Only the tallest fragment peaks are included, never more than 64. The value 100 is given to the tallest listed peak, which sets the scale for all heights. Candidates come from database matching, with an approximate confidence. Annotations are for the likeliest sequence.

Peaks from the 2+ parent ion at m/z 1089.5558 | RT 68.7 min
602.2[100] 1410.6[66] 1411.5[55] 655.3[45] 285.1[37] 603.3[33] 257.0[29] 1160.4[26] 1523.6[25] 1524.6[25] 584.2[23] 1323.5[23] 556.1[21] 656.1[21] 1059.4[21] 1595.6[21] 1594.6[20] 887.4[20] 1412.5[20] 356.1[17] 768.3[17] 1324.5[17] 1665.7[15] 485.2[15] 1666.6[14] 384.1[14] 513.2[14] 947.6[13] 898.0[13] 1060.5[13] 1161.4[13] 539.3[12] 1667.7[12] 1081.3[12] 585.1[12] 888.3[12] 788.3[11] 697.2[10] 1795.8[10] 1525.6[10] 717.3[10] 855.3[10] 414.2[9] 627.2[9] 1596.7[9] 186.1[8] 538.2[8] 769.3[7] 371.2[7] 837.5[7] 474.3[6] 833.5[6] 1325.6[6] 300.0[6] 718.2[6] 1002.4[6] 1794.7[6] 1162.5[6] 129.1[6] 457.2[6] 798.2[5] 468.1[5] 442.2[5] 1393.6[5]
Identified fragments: {"602.2": "y5", "717.3": "y6 +D", "788.3": "y7 +A", "887.4": "y8 +V", "1002.4": "y9 +D", "1059.4": "y10 +G", "1160.4": "y11 +T", "1323.5": "y12 +Y", "1410.6": "y13 +S", "1523.6": "y14 +I", "1594.6": "y15 +A", "1665.7": "y16 +A", "833.5": "y16 2+", "1794.7": "y17 +E", "898.0": "y17 2+", "947.6": "y18 2+ +V", "186.1": "b3 +AGG", "285.1": "b4 +V", "384.1": "b5 +V", "513.2": "b6 +E", "584.2": "b7 +A", "655.3": "b8 +A", "768.3": "b9 +I", "855.3": "b10 +S", "1393.6": "y13-NH3", "257.0": "a4", "356.1": "a5", "485.2": "a6", "556.1": "a7", "627.2": "a8", "585.1": "b7 isotope", "603.3": "y5 isotope", "656.1": "b8 isotope", "769.3": "b9 isotope", "888.3": "y8 isotope", "1060.5": "y10 isotope", "1161.4": "y11 isotope", "1324.5": "y12 isotope", "1411.5": "y13 isotope", "1524.6": "y14 isotope", "1595.6": "y15 isotope", "1666.6": "y16 isotope"}
Best match: AGGVVEAAISYTGDVADPTRTK - confident, 99%
PTMs: none; Theoretical neutral mass: 2177.0964 Da; Error: +0.3 ppm; Order not shown by the fragments: A1-G3, P18-K22

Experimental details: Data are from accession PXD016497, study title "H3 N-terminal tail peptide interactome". The sample was prepared from Xenopus laevis. Sample details: material: egg extract; extract: biotinylated H3.3 N-terminal tail peptide pull-down, streptavidin beads. Protein digestion was performed with trypsin. MS2 spectra: HCD, acquired on Orbitrap Fusion. Expect fragment mass errors of up to 0.5 m/z.